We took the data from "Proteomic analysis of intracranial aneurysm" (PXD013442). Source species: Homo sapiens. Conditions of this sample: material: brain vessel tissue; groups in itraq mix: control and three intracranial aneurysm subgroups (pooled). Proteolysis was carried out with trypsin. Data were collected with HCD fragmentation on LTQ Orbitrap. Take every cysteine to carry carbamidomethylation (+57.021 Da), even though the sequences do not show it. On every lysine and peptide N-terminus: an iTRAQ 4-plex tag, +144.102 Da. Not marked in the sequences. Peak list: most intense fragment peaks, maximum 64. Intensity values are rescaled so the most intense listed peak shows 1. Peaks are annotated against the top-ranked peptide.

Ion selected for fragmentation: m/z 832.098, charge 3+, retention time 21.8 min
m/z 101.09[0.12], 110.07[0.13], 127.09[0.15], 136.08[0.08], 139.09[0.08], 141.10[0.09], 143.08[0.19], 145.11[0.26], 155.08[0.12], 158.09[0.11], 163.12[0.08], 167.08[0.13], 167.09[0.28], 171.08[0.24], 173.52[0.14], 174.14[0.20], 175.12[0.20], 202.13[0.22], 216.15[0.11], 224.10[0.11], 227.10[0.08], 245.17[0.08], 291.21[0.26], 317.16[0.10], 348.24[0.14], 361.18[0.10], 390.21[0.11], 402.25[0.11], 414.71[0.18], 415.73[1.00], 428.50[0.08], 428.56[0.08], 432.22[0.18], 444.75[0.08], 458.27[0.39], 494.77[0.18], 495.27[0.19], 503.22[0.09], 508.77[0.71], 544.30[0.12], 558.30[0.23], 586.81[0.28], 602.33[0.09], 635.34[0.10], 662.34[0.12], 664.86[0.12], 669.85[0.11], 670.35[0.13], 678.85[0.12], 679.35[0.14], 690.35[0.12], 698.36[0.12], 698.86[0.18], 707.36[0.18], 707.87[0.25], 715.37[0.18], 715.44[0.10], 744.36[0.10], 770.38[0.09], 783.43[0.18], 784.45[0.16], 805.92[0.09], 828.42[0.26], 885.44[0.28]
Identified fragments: 415.73: b6++, 508.77: b8++, 586.81: b10++, 885.44: y9, 828.42: y8, 145.11: whole tag, 707.87: b13++ M+1, 171.08: internal P[Oxidation]G, 558.30: b9++, 202.13: b1, 175.12: y1, 174.14: a1, 143.08: internal P[Oxidation]G-CO, 414.71: y8++, 715.37: y7, 432.22: y4, 707.36: b13++, 127.09: internal GP-CO, 679.35: b12++ M+1, 670.35: b12-H2O++ M+1, 155.08: internal GP, 678.85: b12++, 690.35: y15++, 158.09: y1-NH3, 669.85: b12-H2O++, 715.44: b5, 635.34: b11++, 744.36: internal P[Oxidation]GKDGE, 361.18: y3, 602.33: y6, 227.10: internal P[Oxidation]P[Oxidation], 245.17: a2
Match: GAP[Oxidation]GKDGEVGPSGPVGP[Oxidation]P[Oxidation]GLAGER
Est. probability: 0.70